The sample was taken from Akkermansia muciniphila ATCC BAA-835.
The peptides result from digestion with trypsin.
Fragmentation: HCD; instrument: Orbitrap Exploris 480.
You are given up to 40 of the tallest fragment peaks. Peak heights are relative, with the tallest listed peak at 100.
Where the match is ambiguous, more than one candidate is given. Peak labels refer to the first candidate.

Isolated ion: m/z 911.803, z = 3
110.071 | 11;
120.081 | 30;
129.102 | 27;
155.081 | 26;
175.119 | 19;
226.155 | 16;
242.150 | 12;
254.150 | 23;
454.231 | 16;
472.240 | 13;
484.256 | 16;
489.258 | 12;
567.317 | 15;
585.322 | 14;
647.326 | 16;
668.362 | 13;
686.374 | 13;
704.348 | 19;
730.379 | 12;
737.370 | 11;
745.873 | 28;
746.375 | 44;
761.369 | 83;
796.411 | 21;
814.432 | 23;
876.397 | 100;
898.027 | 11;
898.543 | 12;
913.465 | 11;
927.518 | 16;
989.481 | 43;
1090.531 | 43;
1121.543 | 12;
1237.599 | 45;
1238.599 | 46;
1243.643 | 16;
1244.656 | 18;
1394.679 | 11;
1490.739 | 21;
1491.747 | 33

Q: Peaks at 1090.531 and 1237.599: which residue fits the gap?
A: The two peaks differ by 147.068; this matches phenylalanine (F), residue mass 147.068.

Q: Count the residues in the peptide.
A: Residues: 27.

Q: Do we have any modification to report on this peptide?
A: Modifications to report: none.

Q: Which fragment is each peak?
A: 175.119 -> y_1 +R, 489.258 -> y_3 +WQ, 647.326 -> y_5 +GT, 704.348 -> y_6 +G, 761.369 -> y_7 +G, 876.397 -> y_8 +D, 989.481 -> y_9 +L, 1090.531 -> y_10 +T, 1237.599 -> y_11 +F, 1490.739 -> y_14 +PGV, 745.873 -> y_14++, 242.150 -> b_3 +AGI, 472.240 -> b_5 +ET, 585.322 -> b_6 +L, 686.374 -> b_7 +T, 814.432 -> b_9 +GA, 927.518 -> b_10 +L, 454.231 -> b_5-H2O, 567.317 -> b_6-H2O, 668.362 -> b_7-H2O, 155.081 -> internal PG, 254.150 -> internal PGV, 120.081 -> imm(F), 746.375 -> y_14++ isotope, 1238.599 -> y_11 isotope, 1491.747 -> y_14 isotope

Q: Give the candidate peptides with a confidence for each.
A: AGIETLTGALSQTPGVFTLDGGGTWQR (secure, 99%)

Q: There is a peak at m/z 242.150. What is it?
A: Peak m/z 242.150 -> b_3: the first 3 residues (AGI), charge 1+.

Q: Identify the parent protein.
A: TonB-dependent receptor (Amuc_1684, B2UM58), residues 79 to 105.

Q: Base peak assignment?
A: The signal at m/z 876.397 is annotated y_8: the last 8 residues (DGGGTWQR), charge 1+.

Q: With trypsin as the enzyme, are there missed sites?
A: Missed sites: 0.